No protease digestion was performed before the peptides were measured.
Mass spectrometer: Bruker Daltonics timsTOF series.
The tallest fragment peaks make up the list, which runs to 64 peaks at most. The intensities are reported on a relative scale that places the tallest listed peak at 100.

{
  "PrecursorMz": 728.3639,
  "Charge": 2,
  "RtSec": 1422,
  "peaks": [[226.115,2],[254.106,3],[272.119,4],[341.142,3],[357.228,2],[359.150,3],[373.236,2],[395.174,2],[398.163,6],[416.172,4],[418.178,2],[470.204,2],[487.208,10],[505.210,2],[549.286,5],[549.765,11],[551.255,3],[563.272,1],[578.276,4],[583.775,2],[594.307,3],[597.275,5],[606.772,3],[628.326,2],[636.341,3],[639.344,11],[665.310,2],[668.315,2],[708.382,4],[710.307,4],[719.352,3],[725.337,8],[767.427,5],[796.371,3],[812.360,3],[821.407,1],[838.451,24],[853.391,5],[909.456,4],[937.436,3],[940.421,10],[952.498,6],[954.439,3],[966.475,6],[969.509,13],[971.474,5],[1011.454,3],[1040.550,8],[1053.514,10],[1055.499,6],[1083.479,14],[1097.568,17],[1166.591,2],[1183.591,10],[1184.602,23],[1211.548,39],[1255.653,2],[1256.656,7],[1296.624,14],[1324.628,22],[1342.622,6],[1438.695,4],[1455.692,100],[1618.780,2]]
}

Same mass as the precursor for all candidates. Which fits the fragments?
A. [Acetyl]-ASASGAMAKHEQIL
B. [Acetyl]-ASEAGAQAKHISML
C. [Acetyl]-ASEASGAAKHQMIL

The answer is [Acetyl]-ASASGAMAKHEQIL, option A.

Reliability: 0.99
Explained peaks:
  254.106 b3-H2O
  272.119 b3
  341.142 b4-H2O
  359.150 b4
  373.236 y3
  398.163 b5-H2O
  416.172 b5
  487.208 b6
  549.286 y10 2+
  597.275 b12-H2O 2+
  628.326 y12 2+
  639.344 y5
  719.352 prec-H2O 2+
  767.427 y6
  838.451 y7
  937.436 b10-NH3
  952.498 y8-NH3
  954.439 b10
  969.509 y8
  1040.550 y9
  1083.479 b11
  1097.568 y10
  1166.591 y11-H2O
  1184.602 y11
  1211.548 b12
  1255.653 y12
  1296.624 a13
  1324.628 b13
  1342.622 y13